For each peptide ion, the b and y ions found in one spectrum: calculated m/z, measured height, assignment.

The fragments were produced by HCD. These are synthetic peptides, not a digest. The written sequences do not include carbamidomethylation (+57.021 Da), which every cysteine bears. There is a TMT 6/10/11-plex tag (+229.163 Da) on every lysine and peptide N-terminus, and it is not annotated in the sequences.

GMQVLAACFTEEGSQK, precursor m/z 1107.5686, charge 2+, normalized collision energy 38
[287.1917,18] <b1>
[376.2757,40] <y1>
[418.2321,40] <b2>
[504.3343,19] <y2>
[546.2907,100] <b3>
[591.3663,16] <y3>
[645.3591,86] <b4>
[648.3878,40] <y4>
[758.4432,65] <b5>
[777.4304,21] <y5>
[829.4803,57] <b6>
[900.5175,28] <b7>
[906.4730,16] <y6>
[1007.5207,16] <y7>
[1060.5481,15] <b8>
[1154.5891,10] <y8>
[1314.6198,13] <y9>
[1385.6569,18] <y10>
[1456.6940,13] <y11>
[1569.7781,9] <y12>

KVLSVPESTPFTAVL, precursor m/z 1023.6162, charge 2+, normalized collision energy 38
[132.1019,3] <y1>
[231.1703,22] <y2>
[403.2551,1] <y4>
[587.4281,64] <b1>
[606.3918,67] <b7(2+)>
[647.3763,6] <y6>
[649.9078,61] <b8(2+)>
[700.4317,64] <b9(2+)>
[748.9581,3] <b10(2+)>
[799.5806,35] <b3>
[822.4922,9] <b11(2+)>
[873.0161,3] <b12(2+)>
[886.6126,72] <b4>
[985.6810,100] <b5>
[1211.7764,14] <b7>
[1298.8083,12] <b8>
[1399.8561,10] <b9>

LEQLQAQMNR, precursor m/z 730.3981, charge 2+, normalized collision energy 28
[175.1190,58] <y1>
[289.1619,11] <y2>
[343.2543,95] <b1>
[420.2024,17] <y3>
[472.2969,100] <b2>
[548.2609,19] <y4>
[600.3555,54] <b3>
[619.2980,30] <y5>
[713.4395,57] <b4>
[747.3566,46] <y6>
[841.4981,58] <b5>
[860.4407,32] <y7>
[912.5352,37] <b6>
[988.4993,55] <y8>
[1040.5938,39] <b7>
[1117.5419,76] <y9>
[1171.6343,17] <b8>
[1285.6772,32] <b9>

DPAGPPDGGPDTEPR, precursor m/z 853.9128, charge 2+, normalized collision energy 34
[175.1190,5] <y1>
[272.1717,64] <y2>
[345.1971,100] <b1>
[401.2143,2] <y3>
[442.2499,4] <b2>
[502.2620,43] <y4>
[513.2870,16] <b3>
[520.7358,1] <y10(2+)>
[569.2622,8] <y11(2+)>
[570.3085,24] <b4>
[597.7729,2] <y12(2+)>
[667.3613,4] <b5>
[681.8179,7] <y14(2+)>
[714.3417,2] <y6>
[771.3632,2] <y7>
[828.3846,49] <y8>
[879.4410,28] <b7>
[936.4624,2] <b8>
[943.4116,2] <y9>
[993.4839,4] <b9>
[1040.4644,4] <y10>
[1137.5171,7] <y11>
[1194.5386,5] <y12>
[1205.5636,8] <b11>
[1265.5757,1] <y13>
[1362.6284,19] <y14>
[1435.6538,4] <b13>

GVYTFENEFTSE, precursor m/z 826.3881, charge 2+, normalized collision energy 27
[148.0604,7] <y1>
[235.0925,26] <y2>
[336.1401,14] <y3>
[386.2601,6] <b2>
[483.2086,7] <y4>
[549.3234,12] <b3>
[650.3711,25] <b4>
[726.2941,2] <y6>
[797.4395,33] <b5>
[926.4821,66] <b6>
[1040.5250,34] <b7>
[1169.5676,100] <b8>
[1316.6360,55] <b9>
[1417.6837,24] <b10>

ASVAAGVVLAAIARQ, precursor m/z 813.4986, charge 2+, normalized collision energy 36
[147.0764,27] <y1>
[301.2073,85] <b1>
[388.2393,100] <b2>
[487.3078,78] <b3>
[499.3113,56] <y10(2+)>
[534.8298,34] <y11(2+)>
[558.3358,93] <y5>
[570.3484,15] <y12(2+)>
[629.3729,57] <y6>
[686.4034,51] <b6>
[740.4641,62] <b14(2+)>
[742.4570,14] <y7>
[785.4719,67] <b7>
[841.5254,30] <y8>
[884.5403,52] <b8>
[940.5938,20] <y9>
[997.6153,86] <y10>
[1068.6523,67] <y11>
[1139.6896,99] <y12>
[1238.7579,43] <y13>
[1325.7899,69] <y14>

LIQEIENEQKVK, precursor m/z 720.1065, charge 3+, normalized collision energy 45
[343.2543,100] <b1>
[376.2757,49] <y1>
[416.8047,2] <y3(2+)>
[456.3383,51] <b2>
[475.3441,32] <y2>
[480.8340,6] <y4(2+)>
[545.3552,3] <y5(2+)>
[584.3969,43] <b3>
[602.3767,5] <y6(2+)>
[666.8980,2] <y7(2+)>
[713.4395,67] <b4>
[723.4401,3] <y8(2+)>
[826.5236,17] <b5>
[832.6021,9] <y3>
[842.4877,3] <b10(2+)>
[851.9906,2] <y10(2+)>
[908.5327,1] <y11(2+)>
[955.5662,16] <b6>
[960.6606,4] <y4>
[1069.6091,8] <b7>
[1089.7032,3] <y5>
[1198.6517,7] <b8>
[1203.7461,5] <y6>
[1326.7102,5] <b9>
[1332.7887,4] <y7>
[1445.8728,1] <y8>
[1574.9154,1] <y9>

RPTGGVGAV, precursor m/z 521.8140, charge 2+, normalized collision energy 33
[118.0863,21] <y1>
[189.1234,17] <y2>
[246.1448,7] <y3>
[321.2003,3] <b4(2+)>
[349.7110,5] <b5(2+)>
[386.2713,12] <b1>
[399.2452,15] <b6(2+)>
[427.7559,46] <b7(2+)>
[463.2745,100] <b8(2+)>
[641.3932,1] <b4>
[657.3566,7] <y8>
[698.4147,3] <b5>
[797.4831,10] <b6>
[854.5046,14] <b7>
[925.5417,9] <b8>

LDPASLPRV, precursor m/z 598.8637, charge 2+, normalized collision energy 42
[343.2543,19] <b1>
[371.2401,12] <y3>
[458.2812,100] <b2>
[484.3242,3] <y4>
[540.3242,5] <b8(2+)>
[555.3340,4] <b3>
[571.3562,3] <y5>
[626.3711,9] <b4>
[642.3933,2] <y6>
[713.4031,21] <b5>
[739.4461,92] <y7>
[826.4872,6] <b6>
[854.4730,3] <y8>

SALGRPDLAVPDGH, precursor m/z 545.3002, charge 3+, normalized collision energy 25
[156.0768,33] <y1>
[213.0982,49] <y2>
[328.1252,2] <y3>
[357.7266,10] <b5(2+)>
[425.1779,25] <y4>
[460.7273,2] <y9(2+)>
[463.7665,29] <b7(2+)>
[501.3234,1] <b3>
[520.3085,3] <b8(2+)>
[555.8271,9] <b9(2+)>
[595.2834,2] <y6>
[605.3613,54] <b10(2+)>
[653.8876,1] <b11(2+)>
[708.3675,8] <y7>
[711.4011,100] <b12(2+)>
[739.9119,74] <b13(2+)>
[920.4472,4] <y9>
[1209.7153,2] <b10>

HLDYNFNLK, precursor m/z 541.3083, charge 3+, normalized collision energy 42
[184.1182,6] <b1(2+)>
[240.6602,3] <b2(2+)>
[298.1737,72] <b3(2+)>
[367.2291,77] <b1>
[376.2757,85] <y1>
[379.7054,7] <b4(2+)>
[436.7268,11] <b5(2+)>
[480.3132,21] <b2>
[489.3598,43] <y2>
[510.2610,3] <b6(2+)>
[595.3401,100] <b3>
[603.4027,31] <y3>
[750.4711,6] <y4>
[758.4034,15] <b4>
[872.4464,20] <b5>
[1019.5148,1] <b6>

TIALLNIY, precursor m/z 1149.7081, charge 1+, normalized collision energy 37
[331.2179,29] <b1>
[444.3019,39] <b2>
[515.3391,100] <b3>
[628.4232,65] <b4>
[741.5072,28] <b5>
[855.5501,24] <b6>
[968.6342,2] <b7>